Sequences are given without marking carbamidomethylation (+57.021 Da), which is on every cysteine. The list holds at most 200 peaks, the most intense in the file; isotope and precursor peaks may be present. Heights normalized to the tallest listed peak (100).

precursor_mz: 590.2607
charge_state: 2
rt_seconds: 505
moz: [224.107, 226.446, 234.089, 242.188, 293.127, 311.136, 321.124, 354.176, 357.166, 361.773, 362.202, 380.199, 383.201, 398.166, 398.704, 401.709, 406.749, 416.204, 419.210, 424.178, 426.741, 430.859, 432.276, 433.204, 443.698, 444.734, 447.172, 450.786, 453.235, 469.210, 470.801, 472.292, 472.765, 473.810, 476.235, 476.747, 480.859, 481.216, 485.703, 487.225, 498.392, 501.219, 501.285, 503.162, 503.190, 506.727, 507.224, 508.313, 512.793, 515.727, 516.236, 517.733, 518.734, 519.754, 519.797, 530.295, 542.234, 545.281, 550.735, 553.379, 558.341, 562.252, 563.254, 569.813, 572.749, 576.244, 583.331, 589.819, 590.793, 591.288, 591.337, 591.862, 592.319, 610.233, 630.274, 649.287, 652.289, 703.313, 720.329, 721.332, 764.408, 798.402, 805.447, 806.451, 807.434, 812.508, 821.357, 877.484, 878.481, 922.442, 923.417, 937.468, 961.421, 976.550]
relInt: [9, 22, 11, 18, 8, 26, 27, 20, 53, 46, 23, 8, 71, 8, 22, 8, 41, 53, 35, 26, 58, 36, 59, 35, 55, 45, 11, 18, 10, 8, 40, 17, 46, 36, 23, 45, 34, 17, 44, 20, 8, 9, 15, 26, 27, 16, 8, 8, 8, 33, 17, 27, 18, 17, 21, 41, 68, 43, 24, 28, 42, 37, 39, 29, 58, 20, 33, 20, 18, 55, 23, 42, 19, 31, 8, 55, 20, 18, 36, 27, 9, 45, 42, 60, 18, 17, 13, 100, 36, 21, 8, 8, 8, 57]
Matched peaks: 433.20 y3; 562.25 y4; 649.29 y5; 720.33 y6; 821.36 y7; 961.42 y9-H2O; 481.22 y9-H2O^2+; 721.33 y6 iso1
Proposed sequence: (ac)-ASGTTASEEER
Certainty: fairly high, 90%
Elemental formula: C45H74N14O23
Monoisotopic mass: 1178.5051 Da
Explained intensity: 8%
Backbone bonds with an ion: 5 of 10
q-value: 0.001

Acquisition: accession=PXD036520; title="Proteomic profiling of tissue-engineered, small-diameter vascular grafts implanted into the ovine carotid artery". The sample material stems from Ovis aries. Cleaved with trypsin. Spectrometer: timsTOF Pro.